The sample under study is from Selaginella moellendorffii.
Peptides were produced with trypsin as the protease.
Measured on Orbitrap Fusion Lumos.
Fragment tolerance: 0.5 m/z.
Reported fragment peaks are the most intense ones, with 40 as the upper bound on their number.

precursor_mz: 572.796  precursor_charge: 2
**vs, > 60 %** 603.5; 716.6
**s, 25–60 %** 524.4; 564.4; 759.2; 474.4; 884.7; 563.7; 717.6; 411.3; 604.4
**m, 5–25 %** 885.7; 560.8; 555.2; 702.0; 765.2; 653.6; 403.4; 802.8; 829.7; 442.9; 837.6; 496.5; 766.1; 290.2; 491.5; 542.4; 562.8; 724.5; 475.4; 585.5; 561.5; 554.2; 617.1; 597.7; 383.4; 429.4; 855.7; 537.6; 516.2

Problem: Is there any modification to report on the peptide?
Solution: Nope.

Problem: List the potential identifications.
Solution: EGEIIEALDR, very strong, 99%

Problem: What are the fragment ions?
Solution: y_2 (290.2), y_3 (403.4), b_4-H2O (411.3), b_4 (429.4), y_4 (474.4), y_4 M+1 (475.4), b_5-H2O (524.4), b_5 (542.4), parent-H2O 2+ (563.7), y_5 (603.5), y_5 M+1 (604.4), y_6 (716.6), y_6 M+1 (717.6), b_7-H2O (724.5), y_7 (829.7), b_8-H2O (837.6), b_8 (855.7)